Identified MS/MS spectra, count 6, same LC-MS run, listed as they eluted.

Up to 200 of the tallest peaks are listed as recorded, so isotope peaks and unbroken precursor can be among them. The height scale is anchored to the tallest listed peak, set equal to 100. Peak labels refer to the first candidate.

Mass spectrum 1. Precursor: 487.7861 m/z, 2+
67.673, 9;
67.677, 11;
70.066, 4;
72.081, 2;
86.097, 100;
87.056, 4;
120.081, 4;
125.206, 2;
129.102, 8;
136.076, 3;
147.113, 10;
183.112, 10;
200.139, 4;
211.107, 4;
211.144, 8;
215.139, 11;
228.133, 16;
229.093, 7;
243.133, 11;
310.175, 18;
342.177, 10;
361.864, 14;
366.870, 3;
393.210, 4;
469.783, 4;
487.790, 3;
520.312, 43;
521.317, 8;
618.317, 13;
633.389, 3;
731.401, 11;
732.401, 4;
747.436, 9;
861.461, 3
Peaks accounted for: y1 (147.113) | y2 (310.175) | y4 (520.312) | y5 (633.389) | y6 (747.436) | b2 (228.133) | b3 (342.177) | y1-H2O (129.102) | b2-NH3 (211.107) | a2 (200.139) | internal-IP (211.144) | internal-NN (229.093) | P immonium (70.066) | L/I immonium (86.097) | N immonium (87.056) | Y immonium (136.076) | y4+i (521.317)
Possible peptides:
  LNNIPIYK	very high, 99%
Modifications: none
Precursor mass error: -2.1 ppm

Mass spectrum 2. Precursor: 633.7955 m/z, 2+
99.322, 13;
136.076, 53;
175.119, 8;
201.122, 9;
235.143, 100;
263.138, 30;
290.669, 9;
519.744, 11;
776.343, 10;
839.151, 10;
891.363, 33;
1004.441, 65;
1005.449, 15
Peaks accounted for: y1 (175.119) | y6 (776.343) | y7 (891.363) | y8 (1004.441) | b2 (263.138) | a2 (235.143) | Y immonium (136.076) | y8+i (1005.449)
Possible peptides:
  YVLDDEEVER	high, 90%
Modifications: none
Precursor mass error: -0.9 ppm

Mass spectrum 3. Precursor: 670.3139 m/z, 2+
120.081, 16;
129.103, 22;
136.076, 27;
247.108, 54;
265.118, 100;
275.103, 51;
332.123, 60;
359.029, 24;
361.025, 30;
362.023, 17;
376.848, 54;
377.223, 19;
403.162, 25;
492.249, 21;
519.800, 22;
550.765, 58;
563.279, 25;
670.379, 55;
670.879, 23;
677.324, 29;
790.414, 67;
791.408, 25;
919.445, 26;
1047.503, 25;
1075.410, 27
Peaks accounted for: y3 (377.223) | y4 (492.249) | y5 (563.279) | y6 (677.324) | y7 (790.414) | y8 (919.445) | y10 (1047.503) | y1-H2O (129.103) | b2-H2O (275.103) | b3-H2O (332.123) | b4-H2O (403.162) | a2 (265.118) | Y immonium (136.076)
Possible peptides:
  EYGAEINADMVK	very high, 99%
Modifications: none
Precursor mass error: +0.5 ppm

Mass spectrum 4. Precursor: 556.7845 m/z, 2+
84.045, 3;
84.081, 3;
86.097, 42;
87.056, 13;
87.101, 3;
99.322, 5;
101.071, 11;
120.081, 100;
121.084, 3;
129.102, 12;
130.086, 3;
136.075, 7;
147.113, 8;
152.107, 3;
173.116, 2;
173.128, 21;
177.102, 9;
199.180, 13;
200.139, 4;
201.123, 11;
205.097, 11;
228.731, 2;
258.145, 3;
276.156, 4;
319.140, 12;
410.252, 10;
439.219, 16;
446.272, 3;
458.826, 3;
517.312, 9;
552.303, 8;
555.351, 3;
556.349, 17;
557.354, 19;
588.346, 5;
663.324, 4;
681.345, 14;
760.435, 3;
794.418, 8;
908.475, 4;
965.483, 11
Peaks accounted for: y1 (147.113) | y2 (276.156) | y3 (439.219) | y4 (552.303) | y5 (681.345) | y7 (908.475) | b2 (205.097) | b3 (319.140) | y1-H2O (129.102) | y1-NH3 (130.086) | y2-H2O (258.145) | a2 (177.102) | E-H2O immonium (84.045) | K-NH3 immonium (84.081) | L/I immonium (86.097) | N immonium (87.056) | F immonium (120.081) | Y immonium (136.075) | L/I immonium+i (87.101) | F immonium+i (121.084)
Possible peptides:
  FGNIEIYEK	very high, 99%
Modifications: none
Precursor mass error: -0.5 ppm

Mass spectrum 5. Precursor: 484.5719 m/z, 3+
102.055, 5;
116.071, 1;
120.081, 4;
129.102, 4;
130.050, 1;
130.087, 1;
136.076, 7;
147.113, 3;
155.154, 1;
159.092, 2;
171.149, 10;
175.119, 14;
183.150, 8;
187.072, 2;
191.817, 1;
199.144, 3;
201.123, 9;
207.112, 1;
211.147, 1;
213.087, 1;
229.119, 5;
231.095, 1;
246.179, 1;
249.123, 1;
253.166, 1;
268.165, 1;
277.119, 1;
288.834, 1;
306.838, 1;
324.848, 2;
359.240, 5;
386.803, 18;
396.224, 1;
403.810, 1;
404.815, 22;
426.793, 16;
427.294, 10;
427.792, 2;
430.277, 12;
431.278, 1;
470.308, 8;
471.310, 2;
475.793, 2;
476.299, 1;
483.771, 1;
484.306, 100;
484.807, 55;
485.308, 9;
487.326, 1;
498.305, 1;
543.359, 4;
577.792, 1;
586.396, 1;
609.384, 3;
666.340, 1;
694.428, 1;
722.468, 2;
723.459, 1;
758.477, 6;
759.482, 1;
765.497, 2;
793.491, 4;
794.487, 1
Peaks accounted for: y1 (175.119) | y3 (359.240) | y4 (430.277) | y5 (543.359) | b2 (277.119) | a2 (249.123) | E immonium (102.055) | F immonium (120.081) | y4+i (431.278)
Possible peptides:
  FETDTEGEIAAIR	high, 90%
Modifications: none
Precursor mass error: -0.1 ppm

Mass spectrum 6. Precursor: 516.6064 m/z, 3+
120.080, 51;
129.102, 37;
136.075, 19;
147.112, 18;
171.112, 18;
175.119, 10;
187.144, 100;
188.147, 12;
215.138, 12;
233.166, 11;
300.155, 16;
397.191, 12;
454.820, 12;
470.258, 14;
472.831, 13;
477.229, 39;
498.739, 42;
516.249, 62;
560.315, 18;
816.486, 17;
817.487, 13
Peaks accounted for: y1 (147.112) | y4 (477.229) | b2 (171.112) | b3 (300.155) | b5 (470.258) | y1-H2O (129.102) | F immonium (120.080)
Possible peptides:
  VAEVAVQNFITNDK	high, 90%
Modifications: none
Precursor mass error: -1.1 ppm

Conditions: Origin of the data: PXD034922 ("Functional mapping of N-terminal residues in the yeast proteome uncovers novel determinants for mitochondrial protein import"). The sample originates from Saccharomyces cerevisiae. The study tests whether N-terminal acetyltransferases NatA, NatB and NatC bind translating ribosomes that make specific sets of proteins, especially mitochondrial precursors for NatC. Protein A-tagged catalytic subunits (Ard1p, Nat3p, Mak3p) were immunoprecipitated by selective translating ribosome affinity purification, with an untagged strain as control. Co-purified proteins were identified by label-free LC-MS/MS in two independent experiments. Sample conditions: strain: BY4741; material: cells; genotype: MAK3-protein A tagged; treatment: bait Mak3p (NatC); extract: IgG affinity purification of translating ribosomes (sel-TRAP). The protease used was trypsin. Fragmentation was carried out by HCD, with Q Exactive as the instrument.